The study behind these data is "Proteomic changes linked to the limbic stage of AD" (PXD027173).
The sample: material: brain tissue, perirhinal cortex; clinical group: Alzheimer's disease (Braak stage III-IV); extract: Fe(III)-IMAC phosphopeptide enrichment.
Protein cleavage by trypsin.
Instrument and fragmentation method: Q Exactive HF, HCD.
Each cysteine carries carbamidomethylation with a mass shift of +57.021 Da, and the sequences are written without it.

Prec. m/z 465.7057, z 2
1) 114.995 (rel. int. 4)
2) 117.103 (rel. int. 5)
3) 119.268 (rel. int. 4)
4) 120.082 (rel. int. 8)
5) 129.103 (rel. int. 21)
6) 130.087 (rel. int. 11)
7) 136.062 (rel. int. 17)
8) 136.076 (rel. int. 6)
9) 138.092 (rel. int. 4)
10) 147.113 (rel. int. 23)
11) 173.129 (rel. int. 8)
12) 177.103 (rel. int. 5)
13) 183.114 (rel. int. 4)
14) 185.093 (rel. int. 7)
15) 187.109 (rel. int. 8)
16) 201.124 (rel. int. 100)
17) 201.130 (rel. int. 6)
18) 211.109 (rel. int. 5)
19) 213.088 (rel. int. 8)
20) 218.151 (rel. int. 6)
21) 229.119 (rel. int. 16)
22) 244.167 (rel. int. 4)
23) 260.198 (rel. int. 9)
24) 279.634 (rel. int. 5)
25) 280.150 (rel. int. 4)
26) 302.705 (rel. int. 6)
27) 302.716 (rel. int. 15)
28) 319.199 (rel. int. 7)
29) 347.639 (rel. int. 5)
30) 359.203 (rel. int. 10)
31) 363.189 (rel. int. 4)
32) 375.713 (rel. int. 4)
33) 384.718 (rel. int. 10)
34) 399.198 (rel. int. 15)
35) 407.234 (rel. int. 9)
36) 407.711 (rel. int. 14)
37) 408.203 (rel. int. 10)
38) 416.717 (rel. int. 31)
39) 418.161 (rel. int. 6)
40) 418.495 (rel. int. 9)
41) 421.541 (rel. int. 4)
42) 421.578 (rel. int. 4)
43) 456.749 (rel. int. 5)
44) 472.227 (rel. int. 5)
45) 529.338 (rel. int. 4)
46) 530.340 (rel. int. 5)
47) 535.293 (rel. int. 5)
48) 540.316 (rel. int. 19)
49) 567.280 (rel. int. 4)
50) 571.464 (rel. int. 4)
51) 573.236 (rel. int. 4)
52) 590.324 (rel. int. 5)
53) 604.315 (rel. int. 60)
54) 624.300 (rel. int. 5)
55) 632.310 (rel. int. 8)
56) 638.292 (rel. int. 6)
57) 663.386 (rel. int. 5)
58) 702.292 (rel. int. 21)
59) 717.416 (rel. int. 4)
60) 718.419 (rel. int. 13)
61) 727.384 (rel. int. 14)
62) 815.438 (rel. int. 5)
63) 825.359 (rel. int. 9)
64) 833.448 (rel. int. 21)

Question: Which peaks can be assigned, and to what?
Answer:
| m/z | ion |
|---|---|
| 147.11 | y1 +K |
| 260.20 | y2 +L |
| 407.23 | y3 +M[Oxidation] |
| 535.29 | y4 +Q |
| 702.29 | y5 +S[Phospho] |
| 229.12 | b2 +DL |
| 129.10 | y1-H2O |
| 130.09 | y1-NH3 |
| 604.32 | y5-H3PO4 |
| 638.29 | y5-CH4SO |
| 359.20 | y6-H3PO4^2+ |
| 211.11 | b2-H2O |
| 573.24 | b5-H3PO4 |
| 201.12 | a2 |
| 416.72 | p-H3PO4^2+ |

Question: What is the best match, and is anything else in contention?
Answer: {"DLS[Phospho]QM[Oxidation]LK": 0.95}

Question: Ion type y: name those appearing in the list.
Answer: y1, y2, y3, y4 and y5.

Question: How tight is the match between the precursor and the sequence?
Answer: That is an error of +4.2 ppm, since the calculated m/z is 465.7037.

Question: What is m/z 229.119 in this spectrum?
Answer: The peak at m/z 229.119 is the ion b2, which here means the first 2 residues (DL), charge 1+.

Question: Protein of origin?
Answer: Syntaxin-binding protein 1 (STXBP1, P61764), residues 326 to 332 (shared; other genes: 1).